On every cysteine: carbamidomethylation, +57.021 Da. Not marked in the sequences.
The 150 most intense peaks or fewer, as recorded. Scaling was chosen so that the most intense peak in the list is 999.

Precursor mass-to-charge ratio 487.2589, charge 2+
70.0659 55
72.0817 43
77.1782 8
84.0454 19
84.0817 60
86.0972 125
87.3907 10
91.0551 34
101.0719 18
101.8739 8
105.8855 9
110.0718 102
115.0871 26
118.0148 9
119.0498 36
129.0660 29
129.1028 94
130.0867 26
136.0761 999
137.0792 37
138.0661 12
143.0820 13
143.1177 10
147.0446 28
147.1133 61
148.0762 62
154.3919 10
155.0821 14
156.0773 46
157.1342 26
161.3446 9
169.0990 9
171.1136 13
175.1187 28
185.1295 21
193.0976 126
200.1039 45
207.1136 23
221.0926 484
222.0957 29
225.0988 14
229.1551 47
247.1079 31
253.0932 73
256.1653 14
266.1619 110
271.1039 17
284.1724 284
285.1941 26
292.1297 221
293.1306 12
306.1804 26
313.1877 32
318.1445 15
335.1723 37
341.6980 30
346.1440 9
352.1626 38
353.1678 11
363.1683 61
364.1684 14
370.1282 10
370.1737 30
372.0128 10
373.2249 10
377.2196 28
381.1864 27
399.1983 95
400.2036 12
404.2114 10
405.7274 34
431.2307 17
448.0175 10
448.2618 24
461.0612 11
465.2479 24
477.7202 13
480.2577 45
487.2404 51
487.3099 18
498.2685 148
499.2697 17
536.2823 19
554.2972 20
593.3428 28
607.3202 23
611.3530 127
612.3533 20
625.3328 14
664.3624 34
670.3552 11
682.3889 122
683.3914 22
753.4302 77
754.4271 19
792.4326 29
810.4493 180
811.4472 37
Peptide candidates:
1) YGAAIVDHK 99%
Calculated monoisotopic mass: 972.5029 Da; Mass error: +0.4 ppm; Bond coverage: 8 of 8; Precursor neutral mass: 972.503 Da
Peaks accounted for: imm V 72.0817; imm K-NH3 84.0817; imm L/I 86.0972; int GA-CO 101.0719; imm H 110.0718; int AA-CO 115.0871; int GA 129.0660; y1-H2O 129.1028; y1-NH3 130.0867; imm Y 136.0761; imm Y iso1 137.0792; int AA 143.0820; y1 147.1133; int AI-CO 157.1342; int AI 185.1295; a2 193.0976; int GAA 200.1039; b2 221.0926; b2 iso1 222.0957; int DH-CO 225.0988; int DH 253.0932; int AAI 256.1653; y2-H2O 266.1619; y2 284.1724; b3 292.1297; b3 iso1 293.1306; y5 2+ 306.1804; int GAAI 313.1877; a4 335.1723; y6 2+ 341.6980; int VDH 352.1626; int VDH iso1 353.1678; b4 363.1683; b4 iso1 364.1684; y7 2+ 377.2196; y3-H2O 381.1864; y3 399.1983; y3 iso1 400.2036; y8 2+ 405.7274; int IVDH 465.2479; y4-H2O 480.2577; y4 498.2685; y4 iso1 499.2697; y5-H2O 593.3428; y5 611.3530; y5 iso1 612.3533; y6 682.3889; y6 iso1 683.3914; y7 753.4302; y7 iso1 754.4271; y8-H2O 792.4326; y8 810.4493; y8 iso1 811.4472

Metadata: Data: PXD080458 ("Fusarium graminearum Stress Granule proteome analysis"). The sample analysed here came from Fusarium graminearum. Recorded for this sample: extract: stress granule-enriched fraction. Digested with trypsin. The data come from Q Exactive.